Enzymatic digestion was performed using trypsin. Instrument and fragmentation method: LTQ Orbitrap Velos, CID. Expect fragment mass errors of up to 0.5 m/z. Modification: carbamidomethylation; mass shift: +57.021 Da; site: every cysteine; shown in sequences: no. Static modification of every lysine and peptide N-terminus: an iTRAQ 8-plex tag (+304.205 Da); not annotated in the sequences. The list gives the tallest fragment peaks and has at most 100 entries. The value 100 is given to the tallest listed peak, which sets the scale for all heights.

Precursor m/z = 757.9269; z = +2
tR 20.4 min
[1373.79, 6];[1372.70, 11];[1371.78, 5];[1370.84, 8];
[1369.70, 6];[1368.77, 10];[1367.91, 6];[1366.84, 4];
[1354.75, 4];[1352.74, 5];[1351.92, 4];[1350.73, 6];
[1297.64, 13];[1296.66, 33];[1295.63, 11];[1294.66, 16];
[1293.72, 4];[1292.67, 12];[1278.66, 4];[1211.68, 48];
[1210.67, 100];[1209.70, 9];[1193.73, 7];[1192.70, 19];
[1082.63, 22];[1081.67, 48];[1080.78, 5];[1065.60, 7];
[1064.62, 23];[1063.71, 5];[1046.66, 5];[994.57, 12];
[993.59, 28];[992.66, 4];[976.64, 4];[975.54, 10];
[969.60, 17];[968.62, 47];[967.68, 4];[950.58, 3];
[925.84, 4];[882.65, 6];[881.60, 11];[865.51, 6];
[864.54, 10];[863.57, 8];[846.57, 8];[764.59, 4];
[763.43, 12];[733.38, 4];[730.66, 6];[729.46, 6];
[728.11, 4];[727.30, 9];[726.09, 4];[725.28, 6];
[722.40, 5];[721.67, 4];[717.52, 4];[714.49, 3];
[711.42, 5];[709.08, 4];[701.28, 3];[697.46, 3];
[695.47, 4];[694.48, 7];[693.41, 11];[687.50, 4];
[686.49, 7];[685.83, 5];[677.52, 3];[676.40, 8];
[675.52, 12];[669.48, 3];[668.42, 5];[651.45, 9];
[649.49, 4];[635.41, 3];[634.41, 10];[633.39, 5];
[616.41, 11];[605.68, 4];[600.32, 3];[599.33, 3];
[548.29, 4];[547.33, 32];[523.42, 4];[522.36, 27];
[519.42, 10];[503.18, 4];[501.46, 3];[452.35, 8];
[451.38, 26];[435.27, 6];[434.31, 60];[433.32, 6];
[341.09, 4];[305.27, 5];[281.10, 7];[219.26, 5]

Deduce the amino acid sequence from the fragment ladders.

Given a precursor m/z of 757.9269 and a charge of 2+, the neutral mass equals 1513.839 Da.

y series read C-terminus first; origin at water plus a proton (19.018):
y1 451.38: +432.36 = K(+304.21)
y2 522.36: +70.98 = A
y3 651.45: +129.09 = E
y5 881.60: +230.15 = a gap, perhaps D + D, or E + T, or M + V
y6 968.62: +87.02 = S
y7 1081.67: +113.05 = L/I
The gap from the last y ion to the whole peptide (MH+) is 433.18, which corresponds to E with the terminal +304.21

b ladder, starting at 1.007 for a proton, read from the N-terminus:
b1 434.31: +433.30 = E with the terminal +304.21
b2 547.33: +113.02 = L/I
b3 634.41: +87.08 = S
b4 763.43: +129.02 = E
b5 864.54: +101.11 = T
b6 993.59: +129.05 = E
b7 1064.62: +71.03 = A
MH+ - H2O - last b ion: 432.22 = K(+304.21)

matched_peptide = EISETEAK; calculated_mass = 1513.845 Da. Caveat: nothing in these steps tells L from I.

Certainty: almost certain, 99%
Annotated peaks: b1 at 434.31, y7 at 1081.67, y6 at 968.62, b2 at 547.33, b6 at 993.59, y2 at 522.36, y1 at 451.38, b7 at 1064.62, y7 13C at 1082.63, y6 13C at 969.60, b4 at 763.43, b6 13C at 994.57, b3-H2O at 616.41, y5 at 881.60, b5 at 864.54, a2 at 519.42, b3 at 634.41, b6-H2O at 975.54, y3 at 651.45, b5-H2O at 846.57, y1 13C at 452.35, y5-H2O at 863.57, b7 13C at 1065.60, b1 13C at 435.27, y5 13C at 882.65, y1-H2O at 433.32, b5 13C at 865.51, y7-H2O at 1063.71, b7-H2O at 1046.66, y3-H2O at 633.39, y2 13C at 523.42, b6-H2O 13C at 976.64, b2 13C at 548.29, b4 13C at 764.59, b3 13C at 635.41, y6-H2O at 950.58